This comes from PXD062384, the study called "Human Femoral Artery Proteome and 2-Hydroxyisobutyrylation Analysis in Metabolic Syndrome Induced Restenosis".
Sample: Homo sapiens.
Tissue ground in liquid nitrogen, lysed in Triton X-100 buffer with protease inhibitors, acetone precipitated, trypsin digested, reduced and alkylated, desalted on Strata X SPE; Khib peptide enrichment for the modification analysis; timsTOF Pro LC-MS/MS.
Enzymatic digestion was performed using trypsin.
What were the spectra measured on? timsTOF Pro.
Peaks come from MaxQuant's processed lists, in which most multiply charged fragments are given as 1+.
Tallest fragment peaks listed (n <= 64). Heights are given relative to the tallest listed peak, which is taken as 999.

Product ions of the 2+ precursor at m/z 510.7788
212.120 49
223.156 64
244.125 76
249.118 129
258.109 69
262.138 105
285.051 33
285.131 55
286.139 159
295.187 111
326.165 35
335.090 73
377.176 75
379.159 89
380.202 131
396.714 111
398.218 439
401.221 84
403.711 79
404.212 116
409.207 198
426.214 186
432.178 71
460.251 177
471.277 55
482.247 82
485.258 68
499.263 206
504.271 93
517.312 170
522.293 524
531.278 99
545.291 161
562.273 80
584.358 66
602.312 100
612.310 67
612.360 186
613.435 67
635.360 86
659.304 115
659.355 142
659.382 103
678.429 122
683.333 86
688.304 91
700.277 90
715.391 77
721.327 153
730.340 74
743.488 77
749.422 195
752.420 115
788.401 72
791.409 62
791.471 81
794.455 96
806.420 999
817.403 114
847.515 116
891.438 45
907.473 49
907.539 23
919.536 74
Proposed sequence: TIFHLFDK
Reliability: very strong, 99%
Molecular formula: C50H73N11O12
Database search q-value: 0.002
Protein match: Exocyst complex component 5 (EXOC5, O00471)
Position in protein: 491-498
Species: Homo sapiens
Specificity: one end was not made by the enzyme
Peak labels:
806.420 → y6+
522.293 → y4+
398.218 → int. IFH
499.263 → b4+
409.207 → y3+
612.360 → b5+
460.251 → y7++
659.355 → y5+
262.138 → y2+
403.711 → y6++
244.125 → y2-H2O+
788.401 → y6-H2O+